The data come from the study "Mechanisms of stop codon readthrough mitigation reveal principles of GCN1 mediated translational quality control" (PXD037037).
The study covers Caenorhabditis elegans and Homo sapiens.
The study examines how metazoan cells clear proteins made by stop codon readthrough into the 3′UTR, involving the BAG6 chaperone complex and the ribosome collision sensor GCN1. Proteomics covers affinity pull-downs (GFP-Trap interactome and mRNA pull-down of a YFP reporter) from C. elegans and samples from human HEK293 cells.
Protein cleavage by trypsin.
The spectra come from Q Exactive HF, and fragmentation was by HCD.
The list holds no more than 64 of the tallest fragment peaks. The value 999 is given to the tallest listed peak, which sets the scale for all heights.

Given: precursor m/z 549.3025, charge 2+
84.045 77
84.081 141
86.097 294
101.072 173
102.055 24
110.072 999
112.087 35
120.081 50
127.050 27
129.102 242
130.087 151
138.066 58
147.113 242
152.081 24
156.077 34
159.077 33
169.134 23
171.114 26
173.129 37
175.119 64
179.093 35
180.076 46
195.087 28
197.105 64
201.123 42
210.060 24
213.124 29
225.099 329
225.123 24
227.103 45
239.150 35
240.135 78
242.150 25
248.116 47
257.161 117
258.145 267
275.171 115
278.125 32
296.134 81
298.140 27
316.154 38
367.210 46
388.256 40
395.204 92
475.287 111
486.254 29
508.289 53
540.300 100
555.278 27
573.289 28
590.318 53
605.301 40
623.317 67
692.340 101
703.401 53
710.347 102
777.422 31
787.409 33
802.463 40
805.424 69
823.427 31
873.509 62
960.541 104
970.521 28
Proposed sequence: HSAVLDSLQK
Certainty: very strong, 99%
Chemical formula: C47H80N14O16; Mass error: +2.5 ppm; Explained intensity: 83%; Backbone bonds with an ion: 9 of 9; Protein: ATP synthase subunit d, mitochondrial (atp-5, Q17763); Species: Caenorhabditis elegans; Cleavage: one end was not made by the enzyme; Order not shown by the fragments: none
Peak annotations:
84.045  immonium Q-NH3
84.081  immonium K-NH3
86.097  immonium L/I
101.072  immonium Q
110.072  immonium H
129.102  y(1)-H2O+
130.087  y(1)-NH3+
147.113  y(1)+
159.077  SA internal
171.114  AV internal
173.129  SL-CO internal
197.105  a(2)+
201.123  SL internal
225.099  b(2)+
242.150  LQ internal
257.161  y(2)-H2O+
258.145  y(2)-NH3+
275.171  y(2)+
278.125  b(3)-H2O+
296.134  b(3)+
367.210  a(4)+
388.256  y(3)+
395.204  b(4)+
475.287  y(4)+
508.289  b(5)+
540.300  precursor-H2O++
573.289  y(5)-NH3+
590.318  y(5)+
605.301  b(6)-H2O+
623.317  b(6)+
692.340  b(7)-H2O+
703.401  y(6)+
710.347  b(7)+
802.463  y(7)+
805.424  b(8)-H2O+
823.427  b(8)+
873.509  y(8)+
960.541  y(9)+